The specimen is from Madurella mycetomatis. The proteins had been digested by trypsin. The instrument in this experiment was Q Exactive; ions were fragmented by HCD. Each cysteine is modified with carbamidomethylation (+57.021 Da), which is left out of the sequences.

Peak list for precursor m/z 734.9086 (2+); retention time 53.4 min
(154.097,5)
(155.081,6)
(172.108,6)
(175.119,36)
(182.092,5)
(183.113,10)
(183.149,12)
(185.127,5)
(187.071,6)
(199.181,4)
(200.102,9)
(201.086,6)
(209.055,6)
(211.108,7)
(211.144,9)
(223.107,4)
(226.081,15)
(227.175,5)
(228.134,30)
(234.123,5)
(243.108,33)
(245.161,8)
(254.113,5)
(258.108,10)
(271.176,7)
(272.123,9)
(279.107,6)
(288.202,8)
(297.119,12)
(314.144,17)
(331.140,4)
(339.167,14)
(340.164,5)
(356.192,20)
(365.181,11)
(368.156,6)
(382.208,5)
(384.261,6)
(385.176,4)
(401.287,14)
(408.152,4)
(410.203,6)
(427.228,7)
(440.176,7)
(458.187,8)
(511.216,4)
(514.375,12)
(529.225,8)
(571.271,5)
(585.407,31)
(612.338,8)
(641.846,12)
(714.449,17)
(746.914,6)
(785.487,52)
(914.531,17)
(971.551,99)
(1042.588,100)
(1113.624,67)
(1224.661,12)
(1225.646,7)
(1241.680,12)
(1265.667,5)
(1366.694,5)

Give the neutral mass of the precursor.
Multiplying (m/z − 1.00728) by 2 gives a neutral mass of 1467.803 Da.

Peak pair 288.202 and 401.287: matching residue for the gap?
Measured gap 113.085 versus residue mass 113.084: a match to leucine or isoleucine (L/I).

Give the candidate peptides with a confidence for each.
INQAAGEAEAILLR, near certain, 99%

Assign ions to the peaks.
172.108 int QA-CO, 175.119 y1+, 185.127 int AI, 187.071 int GE, 199.181 int IL-CO, 200.102 int QA, 201.086 int EA, 211.108 b2-NH3+, 227.175 int IL, 228.134 b2+, 243.108 int NQ, 254.113 int AEA-H2O, 258.108 int AGE, 271.176 y2-NH3+, 272.123 int AEA, 288.202 y2+, 314.144 int NQA, 339.167 b3-NH3+, 356.192 b3+, 384.261 y3-NH3+, 401.287 y3+, 410.203 b4-NH3+, 427.228 b4+, 514.375 y4+, 585.407 y5+, 612.338 y12-H2O++, 714.449 y6+, 785.487 y7+, 914.531 y8+, 971.551 y9+, 1042.588 y10+, 1113.624 y11+, 1224.661 y12-NH3+, 1241.680 y12+

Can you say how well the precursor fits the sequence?
The calculated m/z comes out at 734.9095, for an error of -1.3 ppm.

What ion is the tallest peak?
The peak at m/z 1042.588 comes from y10+, that is, the last 10 residues (AGEAEAILLR), charge 1+.